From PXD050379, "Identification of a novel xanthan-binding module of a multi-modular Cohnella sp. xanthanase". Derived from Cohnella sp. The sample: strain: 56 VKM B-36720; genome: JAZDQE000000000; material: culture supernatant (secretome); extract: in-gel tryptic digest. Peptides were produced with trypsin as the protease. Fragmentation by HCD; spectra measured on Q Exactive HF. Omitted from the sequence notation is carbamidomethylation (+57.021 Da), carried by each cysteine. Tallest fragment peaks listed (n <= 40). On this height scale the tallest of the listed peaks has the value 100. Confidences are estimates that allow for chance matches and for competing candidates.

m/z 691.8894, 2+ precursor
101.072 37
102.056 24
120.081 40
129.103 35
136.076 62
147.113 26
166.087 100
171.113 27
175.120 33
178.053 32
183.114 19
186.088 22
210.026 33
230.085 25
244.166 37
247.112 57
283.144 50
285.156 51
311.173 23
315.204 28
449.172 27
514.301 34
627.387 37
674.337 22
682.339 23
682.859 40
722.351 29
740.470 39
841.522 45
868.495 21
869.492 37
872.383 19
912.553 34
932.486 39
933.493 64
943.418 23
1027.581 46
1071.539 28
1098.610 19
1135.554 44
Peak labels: 101.072 (imm(Q)), 129.103 (y1-H2O+), 147.113 (y1+), 171.113 (b2+), 244.166 (y2+), 285.156 (b3+), 315.204 (y3+), 514.301 (y5+), 627.387 (y6+), 740.470 (y7+), 841.522 (y8+), 912.553 (y9+), 1027.581 (y10+), 1098.610 (y11+)
ID: LGNADATIIAQAPK (0.99)
Backbone bonds with an ion: 11 of 13; Protein match: 2-C-methyl-D-erythritol 2,4-cyclodiphosphate synthase (ispF, A0A3D9HT50)